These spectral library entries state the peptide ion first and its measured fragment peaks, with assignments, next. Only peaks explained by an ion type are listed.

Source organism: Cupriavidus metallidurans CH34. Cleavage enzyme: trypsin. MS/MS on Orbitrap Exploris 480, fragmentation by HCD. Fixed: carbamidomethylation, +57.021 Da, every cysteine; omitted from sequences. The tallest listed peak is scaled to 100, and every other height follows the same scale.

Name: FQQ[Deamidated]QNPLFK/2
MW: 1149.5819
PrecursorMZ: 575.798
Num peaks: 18
120.081 100 immonium F
129.102 13 y1-H2O+
130.086 8 y1-NH3+
147.112 13 y1+
259.108 6 b2-NH3+
276.134 12 b2+
294.182 14 y2+
325.188 4 internal NPL
358.212 3 internal PLF
372.151 3 internal Q[Deamidated]QN
407.265 2 y3+
504.318 20 y4+
618.361 7 y5+
729.387 4 y6-NH3+
746.417 5 y6+
875.463 16 y7+
986.494 8 y8-NH3+
1003.511 2 y8+
P(correct): 98%

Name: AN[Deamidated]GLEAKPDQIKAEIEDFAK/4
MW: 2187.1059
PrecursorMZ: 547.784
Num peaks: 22
159.076 80 a2+
187.071 100 b2+
200.139 58 y2-H2O+
218.150 40 y2+
227.069 18 b3-NH3+
244.092 57 b3+
286.140 19 internal N[Deamidated]GL
300.157 48 internal GLE
311.171 59 internal EAK-H2O
329.183 21 internal EAK
341.147 53 internal PDQ
365.221 27 y3+
454.231 38 internal PDQI
570.302 20 b16+++
722.376 37 y6+
743.383 26 y13-H2O++
752.389 88 y13++
782.415 24 b8+
851.413 41 y7+
916.466 28 y16++
922.452 83 y8+
1050.544 44 y9+
P(correct): 95%

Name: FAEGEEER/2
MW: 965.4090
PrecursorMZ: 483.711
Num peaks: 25
102.055 5 immonium E
112.087 1 immonium R-NH3
120.081 100 immonium F
158.092 2 y1-NH3+
169.061 2 internal EG-H2O
173.092 3 internal AE-CO
175.119 11 y1+
187.071 2 internal EG
191.118 36 a2+
201.086 3 internal AE
219.113 17 b2+
241.081 1 internal EE-H2O
259.092 2 internal EE
287.133 1 y2-NH3+
298.103 2 internal EGE-H2O
304.161 11 y2+
316.114 1 internal EGE
433.203 5 y3+
445.158 1 internal EGEE
562.244 2 y4+
602.245 1 y5-NH3+
619.268 25 y5+
730.297 8 y6-H2O+
748.309 37 y6+
819.348 23 y7+
P(correct): 99%